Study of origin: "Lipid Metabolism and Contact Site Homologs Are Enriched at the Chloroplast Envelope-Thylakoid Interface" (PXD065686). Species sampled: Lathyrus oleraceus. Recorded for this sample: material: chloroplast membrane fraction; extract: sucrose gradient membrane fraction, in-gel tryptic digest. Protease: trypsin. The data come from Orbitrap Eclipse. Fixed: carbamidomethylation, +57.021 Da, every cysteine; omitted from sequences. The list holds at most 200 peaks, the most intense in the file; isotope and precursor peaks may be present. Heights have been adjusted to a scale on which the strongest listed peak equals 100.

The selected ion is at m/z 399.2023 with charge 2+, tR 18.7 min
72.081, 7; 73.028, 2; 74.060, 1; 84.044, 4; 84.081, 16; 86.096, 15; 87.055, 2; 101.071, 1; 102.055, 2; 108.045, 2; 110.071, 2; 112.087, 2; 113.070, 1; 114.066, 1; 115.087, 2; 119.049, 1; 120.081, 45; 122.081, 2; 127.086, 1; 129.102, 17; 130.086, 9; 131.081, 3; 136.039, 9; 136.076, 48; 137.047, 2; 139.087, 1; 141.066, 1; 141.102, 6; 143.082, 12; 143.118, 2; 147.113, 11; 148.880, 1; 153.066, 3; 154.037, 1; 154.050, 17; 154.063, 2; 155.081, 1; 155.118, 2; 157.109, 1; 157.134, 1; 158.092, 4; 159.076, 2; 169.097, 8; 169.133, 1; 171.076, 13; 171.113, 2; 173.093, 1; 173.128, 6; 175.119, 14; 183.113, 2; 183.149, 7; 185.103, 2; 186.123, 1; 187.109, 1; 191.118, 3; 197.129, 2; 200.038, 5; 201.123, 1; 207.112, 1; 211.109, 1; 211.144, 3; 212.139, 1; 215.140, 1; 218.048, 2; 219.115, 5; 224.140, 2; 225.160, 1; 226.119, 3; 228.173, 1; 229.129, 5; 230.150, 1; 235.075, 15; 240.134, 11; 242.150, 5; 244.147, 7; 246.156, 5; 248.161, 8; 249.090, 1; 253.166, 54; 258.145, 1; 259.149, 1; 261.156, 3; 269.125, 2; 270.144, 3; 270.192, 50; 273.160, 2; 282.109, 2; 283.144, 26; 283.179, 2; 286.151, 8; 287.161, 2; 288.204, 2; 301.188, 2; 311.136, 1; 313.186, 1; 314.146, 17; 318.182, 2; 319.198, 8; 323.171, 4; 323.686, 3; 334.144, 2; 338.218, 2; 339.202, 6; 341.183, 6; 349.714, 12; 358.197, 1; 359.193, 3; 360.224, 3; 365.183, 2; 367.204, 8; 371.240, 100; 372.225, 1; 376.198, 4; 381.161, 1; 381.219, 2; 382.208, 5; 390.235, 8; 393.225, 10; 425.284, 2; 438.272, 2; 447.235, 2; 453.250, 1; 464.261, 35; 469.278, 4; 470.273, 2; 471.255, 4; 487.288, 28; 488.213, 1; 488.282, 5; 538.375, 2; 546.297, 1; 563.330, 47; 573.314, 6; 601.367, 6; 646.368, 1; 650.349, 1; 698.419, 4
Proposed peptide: SM[Oxidation]VAFAR
Reliability: near certain, 99%
Alternatives: none
Bonds covered: 5 of 6
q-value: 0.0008
Species: Pisum sativum
Order not fixed by the main ion series: S1-M2
Annotation:
563.330 y_5
120.081 imm F
464.261 y_4
235.075 b_2
175.119 y_1
171.076 b_2-CH4SO
393.225 y_3
367.204 prec-CH4SO^2
72.081 imm V
341.183 b_4-CH4SO
229.129 y_2-NH3
246.156 y_2
376.198 y_3-NH3
158.092 y_1-NH3
270.144 b_3-CH4SO
318.182 int. VAF
334.144 b_3
447.235 y_4-NH3
112.087 imm R-NH3
646.368 y_6-CH4SO
157.109 y_1-H2O
Likely also present: FYPAATK [z=2] - y_1 147.113, y_2 248.161, y_3 319.198, y_4 390.235, y_5 487.288, y_6 650.349